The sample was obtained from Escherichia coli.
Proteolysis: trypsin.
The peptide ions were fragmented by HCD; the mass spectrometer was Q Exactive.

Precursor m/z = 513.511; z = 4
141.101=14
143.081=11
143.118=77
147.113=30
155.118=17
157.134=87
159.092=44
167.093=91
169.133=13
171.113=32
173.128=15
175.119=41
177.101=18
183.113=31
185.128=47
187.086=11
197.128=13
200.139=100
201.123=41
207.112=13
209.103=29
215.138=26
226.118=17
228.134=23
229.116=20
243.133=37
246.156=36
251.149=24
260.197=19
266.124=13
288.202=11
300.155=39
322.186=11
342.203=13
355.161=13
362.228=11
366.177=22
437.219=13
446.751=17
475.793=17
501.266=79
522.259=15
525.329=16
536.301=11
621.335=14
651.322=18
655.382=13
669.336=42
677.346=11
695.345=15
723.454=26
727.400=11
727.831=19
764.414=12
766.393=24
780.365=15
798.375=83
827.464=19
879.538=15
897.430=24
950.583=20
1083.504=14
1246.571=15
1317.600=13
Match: LAALDLHAYWMAH[Carbamidomethyl]PQEK
Conf.: more likely than not
Competing matches: -
Neutral mass: 2050.015 Da
Fragment annotation: {"y1": 147.11, "a2": 157.13, "immonium W": 159.09, "b2": 185.13, "ALD internal": 300.16, "LHA internal": 322.19, "LDL internal": 342.20, "PQE internal": 355.16, "DLH internal": 366.18, "y4": 501.27, "y5-H2O": 677.35, "y5": 695.35, "y11++": 727.83, "y6": 766.39, "y7": 897.43, "y8": 1083.50, "y9": 1246.57, "y10": 1317.60}